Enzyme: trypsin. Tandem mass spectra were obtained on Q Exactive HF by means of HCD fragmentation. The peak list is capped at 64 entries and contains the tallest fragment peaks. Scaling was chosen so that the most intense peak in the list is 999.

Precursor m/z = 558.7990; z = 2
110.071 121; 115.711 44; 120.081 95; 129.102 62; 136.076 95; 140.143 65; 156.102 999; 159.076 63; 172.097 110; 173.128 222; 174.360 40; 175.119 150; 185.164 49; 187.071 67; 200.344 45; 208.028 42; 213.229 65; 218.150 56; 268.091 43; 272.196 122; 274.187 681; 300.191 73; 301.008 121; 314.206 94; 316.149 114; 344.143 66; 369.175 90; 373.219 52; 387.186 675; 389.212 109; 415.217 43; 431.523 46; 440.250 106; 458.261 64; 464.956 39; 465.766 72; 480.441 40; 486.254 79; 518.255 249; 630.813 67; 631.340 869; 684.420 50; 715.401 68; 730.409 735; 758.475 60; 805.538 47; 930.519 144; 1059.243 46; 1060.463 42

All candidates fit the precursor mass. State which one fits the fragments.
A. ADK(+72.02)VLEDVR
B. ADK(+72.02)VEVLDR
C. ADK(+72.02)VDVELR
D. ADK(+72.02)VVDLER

(A)
Number of matched b and y ions: 11 for A, 8 for B, 8 for C and 8 for D.

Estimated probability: 0.90
Peak identities: y1 (175.119); y2 (274.187); y3 (389.212); y4 (518.255); y5 (631.340); y6 (730.409); y7 (930.519); y7++ (465.766); b2 (187.071); b3 (387.186); b4 (486.254); b3-H2O (369.175); a2 (159.076); a4 (458.261); int. K(+72.02)V-CO (272.196); int. K(+72.02)V (300.191); int. DK(+72.02) (316.149); int. EDV (344.143); int. DK(+72.02)V (415.217)